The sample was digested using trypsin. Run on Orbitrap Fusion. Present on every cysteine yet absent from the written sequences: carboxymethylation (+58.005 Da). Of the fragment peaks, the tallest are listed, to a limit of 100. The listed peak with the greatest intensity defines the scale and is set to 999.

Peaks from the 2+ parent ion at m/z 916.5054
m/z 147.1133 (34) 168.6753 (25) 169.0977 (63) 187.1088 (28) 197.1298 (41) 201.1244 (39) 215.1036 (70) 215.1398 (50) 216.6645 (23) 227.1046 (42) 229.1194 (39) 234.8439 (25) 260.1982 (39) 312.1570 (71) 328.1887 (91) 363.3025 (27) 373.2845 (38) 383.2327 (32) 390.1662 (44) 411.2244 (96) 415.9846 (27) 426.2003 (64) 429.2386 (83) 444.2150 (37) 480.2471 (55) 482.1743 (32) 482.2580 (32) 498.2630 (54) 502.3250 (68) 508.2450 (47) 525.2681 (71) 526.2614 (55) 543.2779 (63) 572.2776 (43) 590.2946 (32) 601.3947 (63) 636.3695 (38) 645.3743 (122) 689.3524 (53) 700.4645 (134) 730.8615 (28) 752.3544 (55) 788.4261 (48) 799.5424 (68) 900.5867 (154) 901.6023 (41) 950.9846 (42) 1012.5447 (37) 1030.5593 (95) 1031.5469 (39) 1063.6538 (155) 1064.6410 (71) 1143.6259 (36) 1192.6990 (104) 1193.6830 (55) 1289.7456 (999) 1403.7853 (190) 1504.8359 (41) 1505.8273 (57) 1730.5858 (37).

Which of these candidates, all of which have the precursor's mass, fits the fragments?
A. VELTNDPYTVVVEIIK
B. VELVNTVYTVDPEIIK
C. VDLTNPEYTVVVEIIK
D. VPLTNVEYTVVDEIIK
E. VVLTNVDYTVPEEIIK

C fits best.

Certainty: 99%
Peak annotations:
m/z 147.1133: y1+
m/z 260.1982: y2+
m/z 373.2845: y3+
m/z 502.3250: y4+
m/z 601.3947: y5+
m/z 700.4645: y6+
m/z 799.5424: y7+
m/z 900.5867: y8+
m/z 1063.6538: y9+
m/z 1192.6990: y10+
m/z 1289.7456: y11+
m/z 645.3743: y11++
m/z 1403.7853: y12+
m/z 1504.8359: y13+
m/z 215.1036: b2+
m/z 328.1887: b3+
m/z 429.2386: b4+
m/z 543.2779: b5+
m/z 636.3695: y11-H2O++
m/z 411.2244: b4-H2O+
m/z 525.2681: b5-H2O+
m/z 526.2614: b5-NH3+
m/z 752.3544: b7-NH3+
m/z 187.1088: a2+
m/z 197.1298: LT-H2O internal
m/z 201.1244: TV internal
m/z 215.1398: LT internal
m/z 227.1046: PE internal
m/z 229.1194: DL internal
m/z 390.1662: PEY internal
m/z 444.2150: DLTN internal
m/z 689.3524: PEYTVV internal
m/z 1505.8273: y13+ M+1